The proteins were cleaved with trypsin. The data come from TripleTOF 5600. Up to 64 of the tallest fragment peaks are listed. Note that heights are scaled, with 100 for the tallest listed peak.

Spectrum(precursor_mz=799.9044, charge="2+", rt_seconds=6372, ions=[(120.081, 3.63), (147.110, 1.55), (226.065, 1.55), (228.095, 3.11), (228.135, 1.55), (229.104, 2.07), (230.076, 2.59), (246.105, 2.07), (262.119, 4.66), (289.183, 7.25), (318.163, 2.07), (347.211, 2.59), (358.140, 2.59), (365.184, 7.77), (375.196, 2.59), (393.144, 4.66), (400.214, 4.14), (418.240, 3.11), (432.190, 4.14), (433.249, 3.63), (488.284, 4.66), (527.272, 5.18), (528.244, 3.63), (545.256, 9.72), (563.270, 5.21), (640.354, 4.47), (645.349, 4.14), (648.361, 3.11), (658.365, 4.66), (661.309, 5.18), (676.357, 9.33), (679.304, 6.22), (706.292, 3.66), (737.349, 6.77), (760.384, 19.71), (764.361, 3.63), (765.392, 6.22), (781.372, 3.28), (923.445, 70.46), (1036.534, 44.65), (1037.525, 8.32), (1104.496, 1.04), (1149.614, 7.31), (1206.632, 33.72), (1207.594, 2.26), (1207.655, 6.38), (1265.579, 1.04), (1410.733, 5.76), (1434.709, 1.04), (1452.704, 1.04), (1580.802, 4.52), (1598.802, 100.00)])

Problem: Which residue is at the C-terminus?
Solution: Lysine, symbol K.

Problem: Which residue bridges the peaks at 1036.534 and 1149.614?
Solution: Here the gap is 113.080, a match for leucine or isoleucine (L/I) with its residue mass of 113.084.

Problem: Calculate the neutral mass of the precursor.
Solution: 1597.794 Da, which is the difference m/z − 1.00728 multiplied by 2.

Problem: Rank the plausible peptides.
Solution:
1. STGFGLIYDNLEAAK (high)

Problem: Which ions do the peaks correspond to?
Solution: [(1598.802, "precursor"), (923.445, "y8"), (1036.534, "y9"), (1206.632, "y11"), (760.384, "y7"), (676.357, "b7"), (1149.614, "y10"), (289.183, "y3"), (1410.733, "y13"), (262.119, "internal GFG"), (658.365, "b7-H2O"), (400.214, "y4-H2O"), (432.190, "b5-H2O"), (645.349, "y6"), (120.081, "immonium F"), (228.095, "b3-H2O"), (230.076, "internal DN"), (246.105, "b3"), (147.110, "y1"), (228.135, "internal NL"), (1434.709, "b14-H2O"), (1452.704, "b14")]

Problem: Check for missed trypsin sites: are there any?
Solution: There are none.

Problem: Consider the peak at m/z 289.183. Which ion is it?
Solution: You are looking at y3 at m/z 289.183, which corresponds to the last 3 residues (AAK), charge 1+.